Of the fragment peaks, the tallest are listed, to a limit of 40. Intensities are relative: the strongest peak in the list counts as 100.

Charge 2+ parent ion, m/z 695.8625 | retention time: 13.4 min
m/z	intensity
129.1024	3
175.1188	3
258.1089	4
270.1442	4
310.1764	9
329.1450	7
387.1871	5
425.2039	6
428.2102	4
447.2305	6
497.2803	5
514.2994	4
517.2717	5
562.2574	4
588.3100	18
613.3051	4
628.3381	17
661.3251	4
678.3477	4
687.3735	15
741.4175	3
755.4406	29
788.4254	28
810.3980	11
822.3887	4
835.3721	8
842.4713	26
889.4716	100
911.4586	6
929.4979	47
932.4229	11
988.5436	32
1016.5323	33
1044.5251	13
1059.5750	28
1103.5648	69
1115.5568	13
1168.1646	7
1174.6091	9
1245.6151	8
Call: SSISSSSPTTIAPR (90%)
Theoretical neutral mass: 1389.7100 Da
Backbone bonds with an ion: 6 of 13
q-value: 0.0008
Protein: Uncharacterized protein (PPAR00522_LOCUS19758, A0A6U0YMX1)
Observed mass: 1389.710 Da
Residues the ladder does not order: S1-I3, P8-P13
Labelled peaks: y1 (175.12); b3-H2O (270.14); internal SPTT (387.19); y7 (755.44); y8 (842.47); y9 (929.50); y10 (1016.53); y11 (1103.56)

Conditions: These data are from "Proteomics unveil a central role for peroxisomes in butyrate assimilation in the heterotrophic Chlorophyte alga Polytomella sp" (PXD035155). Origin (species): Polytomella sp. SAG 198.80. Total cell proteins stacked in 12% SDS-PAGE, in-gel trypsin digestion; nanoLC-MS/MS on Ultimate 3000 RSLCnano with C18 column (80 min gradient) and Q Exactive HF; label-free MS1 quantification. Recorded for this sample: strain: SAG 198.80; material: cells; medium: HBP medium with butyrate (1 gC/L); time: exponential growth phase. Digestion: trypsin. The measurements were made on Q Exactive HF.